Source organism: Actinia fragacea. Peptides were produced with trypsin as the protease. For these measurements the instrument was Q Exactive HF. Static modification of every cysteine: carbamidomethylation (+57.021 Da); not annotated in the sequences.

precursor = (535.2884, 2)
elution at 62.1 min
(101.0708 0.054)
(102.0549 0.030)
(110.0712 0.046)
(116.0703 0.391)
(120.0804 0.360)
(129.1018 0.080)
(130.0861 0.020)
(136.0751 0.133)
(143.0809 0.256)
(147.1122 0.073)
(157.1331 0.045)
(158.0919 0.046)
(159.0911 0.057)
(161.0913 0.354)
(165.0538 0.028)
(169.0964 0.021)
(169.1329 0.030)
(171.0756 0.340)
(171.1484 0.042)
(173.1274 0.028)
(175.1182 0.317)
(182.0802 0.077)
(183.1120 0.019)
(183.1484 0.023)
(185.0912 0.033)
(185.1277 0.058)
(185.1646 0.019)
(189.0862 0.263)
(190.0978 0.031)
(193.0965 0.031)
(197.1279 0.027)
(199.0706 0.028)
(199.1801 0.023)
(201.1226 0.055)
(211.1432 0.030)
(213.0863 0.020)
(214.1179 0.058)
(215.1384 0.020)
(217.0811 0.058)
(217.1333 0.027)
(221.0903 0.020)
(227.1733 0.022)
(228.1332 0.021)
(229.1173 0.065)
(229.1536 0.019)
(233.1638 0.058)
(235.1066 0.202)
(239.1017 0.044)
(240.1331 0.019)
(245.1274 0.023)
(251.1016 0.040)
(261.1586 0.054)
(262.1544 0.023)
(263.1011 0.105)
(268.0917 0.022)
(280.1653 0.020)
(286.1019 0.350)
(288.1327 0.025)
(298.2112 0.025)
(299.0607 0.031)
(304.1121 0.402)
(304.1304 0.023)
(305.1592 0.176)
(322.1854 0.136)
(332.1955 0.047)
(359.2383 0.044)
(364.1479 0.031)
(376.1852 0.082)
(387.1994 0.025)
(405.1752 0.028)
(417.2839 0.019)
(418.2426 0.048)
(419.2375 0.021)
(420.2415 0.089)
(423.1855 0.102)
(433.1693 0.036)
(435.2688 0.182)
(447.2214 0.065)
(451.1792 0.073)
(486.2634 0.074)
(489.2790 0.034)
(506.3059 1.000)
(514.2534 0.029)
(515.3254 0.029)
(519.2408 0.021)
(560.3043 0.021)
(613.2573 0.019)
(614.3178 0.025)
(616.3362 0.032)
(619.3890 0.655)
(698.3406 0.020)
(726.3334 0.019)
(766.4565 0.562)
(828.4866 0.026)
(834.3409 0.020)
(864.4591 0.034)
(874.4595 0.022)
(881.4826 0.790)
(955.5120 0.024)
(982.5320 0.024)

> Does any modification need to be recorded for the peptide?
Nope.

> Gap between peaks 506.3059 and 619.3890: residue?
Gap of 113.0831 observed, consistent with residue mass 113.0841 for leucine or isoleucine (L/I).

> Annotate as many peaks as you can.
* 175.12 = y1
* 322.19 = y2
* 435.27 = y3
* 506.31 = y4
* 619.39 = y5
* 766.46 = y6
* 881.48 = y7
* 982.53 = y8
* 189.09 = b2
* 304.11 = b3
* 451.18 = b4
* 158.09 = y1-NH3
* 305.16 = y2-NH3
* 418.24 = y3-NH3
* 489.28 = y4-NH3
* 864.46 = y7-NH3
* 171.08 = b2-H2O
* 286.10 = b3-H2O
* 433.17 = b4-H2O
* 161.09 = a2
* 423.19 = a4
* 157.13 = internal IA-CO
* 185.13 = internal IA
* 199.07 = internal TD-H2O
* 217.08 = internal TD
* 233.16 = internal FI-CO
* 235.11 = internal DF-CO
* 261.16 = internal FI
* 263.10 = internal DF
* 298.21 = internal IAI
* 332.20 = internal FIA
* 364.15 = internal TDF
* 376.19 = internal DFI
* 447.22 = internal DFIA
* 120.08 = imm(F)

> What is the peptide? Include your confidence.
STDFIAIFR
Est. probability: 99%

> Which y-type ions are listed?
y1, y2, y3, y4, y5, y6, y7 and y8.

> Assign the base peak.
For m/z 506.3059, the assignment is y4: the last 4 residues (AIFR), charge 1+.

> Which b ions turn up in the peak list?
b2, b3 and b4.

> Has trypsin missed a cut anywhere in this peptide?
Missed sites: 0.